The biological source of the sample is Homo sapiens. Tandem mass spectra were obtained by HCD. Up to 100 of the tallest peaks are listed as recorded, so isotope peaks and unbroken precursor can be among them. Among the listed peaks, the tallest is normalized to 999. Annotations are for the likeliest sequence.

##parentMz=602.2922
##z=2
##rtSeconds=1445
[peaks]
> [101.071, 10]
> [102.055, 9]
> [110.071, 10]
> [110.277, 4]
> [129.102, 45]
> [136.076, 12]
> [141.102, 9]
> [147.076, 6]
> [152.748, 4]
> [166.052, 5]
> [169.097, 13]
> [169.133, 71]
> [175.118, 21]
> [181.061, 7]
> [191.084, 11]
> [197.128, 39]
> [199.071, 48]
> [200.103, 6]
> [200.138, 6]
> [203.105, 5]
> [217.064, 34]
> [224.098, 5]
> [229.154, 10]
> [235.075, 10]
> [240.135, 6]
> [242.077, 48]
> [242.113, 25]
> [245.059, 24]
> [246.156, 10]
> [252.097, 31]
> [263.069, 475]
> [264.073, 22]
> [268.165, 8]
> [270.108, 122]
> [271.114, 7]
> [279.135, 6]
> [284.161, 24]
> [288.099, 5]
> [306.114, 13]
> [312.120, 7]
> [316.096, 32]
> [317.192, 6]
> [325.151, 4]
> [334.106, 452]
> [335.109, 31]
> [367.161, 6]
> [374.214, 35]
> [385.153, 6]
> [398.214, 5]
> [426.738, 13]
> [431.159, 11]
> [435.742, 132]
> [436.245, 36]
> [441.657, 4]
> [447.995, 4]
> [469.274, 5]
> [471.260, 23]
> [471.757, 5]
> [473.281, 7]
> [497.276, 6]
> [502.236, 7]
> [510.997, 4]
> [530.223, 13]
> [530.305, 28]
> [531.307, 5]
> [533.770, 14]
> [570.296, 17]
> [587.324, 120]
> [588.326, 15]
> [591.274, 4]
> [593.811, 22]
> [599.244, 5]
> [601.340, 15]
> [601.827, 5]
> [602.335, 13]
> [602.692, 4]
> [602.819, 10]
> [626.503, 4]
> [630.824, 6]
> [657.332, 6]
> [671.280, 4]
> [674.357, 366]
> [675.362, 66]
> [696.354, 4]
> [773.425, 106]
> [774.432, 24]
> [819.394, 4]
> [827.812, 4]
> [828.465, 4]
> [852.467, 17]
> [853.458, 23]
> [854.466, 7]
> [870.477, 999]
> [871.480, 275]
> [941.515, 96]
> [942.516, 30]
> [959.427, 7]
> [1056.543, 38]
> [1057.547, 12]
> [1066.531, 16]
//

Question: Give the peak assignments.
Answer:
175.118 → y1 +R
246.156 → y2 +A
317.192 → y3 +A
374.214 → y4 +G
473.281 → y5 +V
530.305 → y6 +G
587.324 → y7 +G
674.357 → y8 +S
773.425 → y9 +V
870.477 → y10 +P
435.742 → y10(2+)
941.515 → y11 +A
471.260 → y11(2+)
1056.543 → y12 +D
263.069 → b2 +M[Oxidation]D
334.106 → b3 +A
431.159 → b4 +P
530.223 → b5 +V
570.296 → y7-17
657.332 → y8-17
852.467 → y10-18
853.458 → y10-17
426.738 → y10-18(2+)
199.071 → b2-64
245.059 → b2-18
270.108 → b3-64
316.096 → b3-18
367.161 → b4-64
599.244 → b6-18
235.075 → a2
306.114 → a3
502.236 → a5
141.102 → int. AP-28
169.097 → int. AP
169.133 → int. PV-28
197.128 → int. PV
200.103 → int. GAA
268.165 → int. APV
284.161 → int. PVS
264.073 → b2+i
271.114 → b3-64+i
335.109 → b3+i
436.245 → y10(2+)+i
531.307 → y6+i
588.326 → y7+i
675.362 → y8+i
774.432 → y9+i
854.466 → y10-17+i
871.480 → y10+i
942.516 → y11+i
1057.547 → y12+i

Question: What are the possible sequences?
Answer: M[Oxidation]DAPVSGGVGAAR [99%]

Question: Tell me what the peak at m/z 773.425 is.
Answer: It is y9 at m/z 773.425: the last 9 residues (VSGGVGAAR), charge 1+.

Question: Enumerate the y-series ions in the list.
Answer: y1, y2, y3, y4, y5, y6, y7, y8, y9, y10, y11 and y12.

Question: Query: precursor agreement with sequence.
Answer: The computed m/z is 602.2930; the error is therefore -1.3 ppm.